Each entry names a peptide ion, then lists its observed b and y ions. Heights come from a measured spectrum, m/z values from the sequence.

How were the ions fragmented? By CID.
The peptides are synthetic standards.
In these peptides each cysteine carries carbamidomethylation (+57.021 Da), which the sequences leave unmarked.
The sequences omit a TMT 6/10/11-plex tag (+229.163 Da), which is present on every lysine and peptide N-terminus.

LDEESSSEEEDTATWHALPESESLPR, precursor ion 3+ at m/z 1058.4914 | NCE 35
343.254 2 b1
458.281 7 b2
472.288 6 y4
587.324 4 b3
601.330 3 y5
618.323 9 y11²⁺
688.362 12 y6
711.362 3 y12²⁺
716.366 10 b4
761.886 3 y13²⁺
797.405 2 y14²⁺
803.398 7 b5
817.405 7 y7
847.928 15 y15²⁺
890.430 7 b6
905.442 4 y16²⁺
914.458 100 y8
969.963 4 y17²⁺
977.462 6 b7
1027.542 50 y9
1034.484 5 y18²⁺
1038.448 19 b16²⁺
1073.966 40 b17²⁺
1098.579 48 y10
1106.505 11 b8
1130.508 50 b18²⁺
1142.522 2 y20²⁺
1229.554 4 y22²⁺
1235.548 46 b9
1243.556 8 b20²⁺
1287.072 1 b21²⁺
1294.075 2 y23²⁺
1351.593 6 b22²⁺
1358.596 5 y24²⁺
1364.590 8 b10
1395.109 2 b23²⁺
1416.110 2 y25²⁺
1421.717 8 y12
1451.651 3 b24²⁺
1479.617 17 b11
1500.178 2 b25²⁺
1522.765 5 y13
1580.665 3 b12
1593.802 1 y14
1651.702 5 b13
1752.750 6 b14
1938.829 5 b15

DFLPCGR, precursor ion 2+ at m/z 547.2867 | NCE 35
175.119 6 y1
232.140 4 y2
345.197 48 b1
375.192 3 y6²⁺
392.171 2 y3
489.224 37 y4
492.266 40 b2
602.308 15 y5
605.350 100 b3
702.402 3 b4
749.376 71 y6
862.433 17 b5
919.455 11 b6

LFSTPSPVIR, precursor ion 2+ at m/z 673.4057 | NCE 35
288.203 2 y2
343.254 50 b1
484.324 7 y4
490.323 38 b2
571.356 2 y5
577.355 23 b3
668.409 31 y6
678.402 13 b4
769.457 21 y7
856.489 56 y8
862.487 29 b6
959.540 2 b7
1003.557 100 y9
1058.608 31 b8
1171.692 29 b9

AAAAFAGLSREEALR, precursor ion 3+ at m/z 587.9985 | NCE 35
175.119 12 y1
288.203 5 y2
301.207 7 b1
359.240 20 y3
372.244 5 b2
387.217 5 y6²⁺
430.733 26 y7²⁺
443.282 12 b3
487.275 1 y8²⁺
488.283 18 y4
514.319 26 b4
515.786 13 y9²⁺
551.304 4 y10²⁺
573.335 16 b10²⁺
617.325 13 y5
624.838 4 y11²⁺
637.856 22 b11²⁺
660.357 5 y12²⁺
661.387 22 b5
695.875 8 y13²⁺
702.378 74 b12²⁺
731.394 33 y14²⁺
732.424 24 b6
737.896 32 b13²⁺
789.446 22 b7
794.438 100 b14²⁺
860.458 1 y7
902.530 4 b8
989.562 1 b9

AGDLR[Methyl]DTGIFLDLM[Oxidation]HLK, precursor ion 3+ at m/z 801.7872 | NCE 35
301.207 5 b1
313.713 7 y3²⁺
358.229 3 b2
376.276 28 y1
378.732 1 b5²⁺
387.231 4 y4²⁺
436.245 13 b6²⁺
443.773 5 y5²⁺
473.256 64 b3
486.769 4 b7²⁺
489.360 24 y2
501.286 4 y6²⁺
515.280 3 b8²⁺
557.828 7 y7²⁺
571.822 6 b9²⁺
586.340 5 b4
626.419 22 y3
631.362 7 y8²⁺
645.356 14 b10²⁺
687.904 4 y9²⁺
701.898 13 b11²⁺
716.415 5 y10²⁺
756.457 8 b5
759.412 68 b12²⁺
766.939 12 y11²⁺
773.454 29 y4
815.954 12 b13²⁺
824.453 4 y12²⁺
871.484 8 b6
886.538 21 y5
889.471 20 b14²⁺
909.511 5 y13²⁺
958.001 20 b15²⁺
966.053 100 y14²⁺
972.531 6 b7
1001.565 8 y6
1014.543 19 b16²⁺
1023.566 4 y15²⁺
1029.553 2 b8
1052.077 10 y16²⁺
1114.649 9 y7
1142.637 4 b9
1261.718 3 y8
1289.705 2 b10
1374.802 1 y9
1402.789 2 b11
1517.816 7 b12
1532.871 2 y11
1630.900 3 b13
1777.936 1 b14

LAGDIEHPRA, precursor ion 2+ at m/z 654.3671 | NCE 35
246.156 3 y2
343.209 32 y3
414.291 11 b2
471.313 4 b3
480.268 69 y4
483.244 5 y9²⁺
531.793 3 b8²⁺
586.340 100 b4
609.310 30 y5
699.424 8 b5
722.394 89 y6
828.466 72 b6
837.421 3 y7
894.443 18 y8
965.480 58 y9

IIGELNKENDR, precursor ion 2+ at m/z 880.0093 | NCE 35
343.254 20 b1
404.189 6 y3
456.338 13 b2
513.360 5 b3
533.231 3 y4
559.312 6 y7²⁺
613.897 3 b7²⁺
642.402 19 b4
652.344 4 y9²⁺
678.419 3 b8²⁺
708.886 15 y10²⁺
735.440 4 b9²⁺
755.486 7 b5
792.953 100 b10²⁺
869.529 3 b6
890.489 4 y5
1004.532 8 y6
1117.616 18 y7
1226.787 4 b7
1246.659 3 y8
1303.680 22 y9
1355.830 9 b8
1416.764 23 y10
1469.873 2 b9
1584.900 46 b10

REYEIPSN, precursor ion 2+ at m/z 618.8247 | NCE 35
220.093 6 y2
317.146 47 y3
386.271 6 b1
404.214 49 b4²⁺
430.230 9 y4
460.756 49 b5²⁺
509.282 32 b6²⁺
515.314 11 b2
552.798 47 b7²⁺
559.272 4 y5
678.377 3 b3
722.336 3 y6
807.420 39 b4
920.504 100 b5
1104.589 4 b7

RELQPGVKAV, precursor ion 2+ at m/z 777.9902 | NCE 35
386.271 13 b1
455.769 1 b6²⁺
505.303 1 b7²⁺
515.314 9 b2
546.381 21 y3
585.358 2 y9²⁺
628.398 6 b3
645.450 8 y4
683.932 100 b8²⁺
702.471 10 y5
719.451 90 b9²⁺
756.457 86 b4
799.524 71 y6
853.509 2 b5
910.531 10 b6
927.582 6 y7
1009.599 15 b7
1040.667 14 y8
1169.709 14 y9

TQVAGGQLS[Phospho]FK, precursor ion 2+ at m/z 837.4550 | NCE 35
331.218 3 b1
376.276 23 y1
459.276 5 b2
523.344 18 y2
558.345 8 b3
608.320 3 y9²⁺
629.382 11 b4
672.350 3 y10²⁺
686.403 14 b5
690.343 5 y3
743.425 100 b6
803.427 2 y4
871.484 10 b7
984.568 5 b8
988.507 12 y6
1045.528 5 y7
1116.565 5 y8
1215.634 2 y9
1298.634 12 b10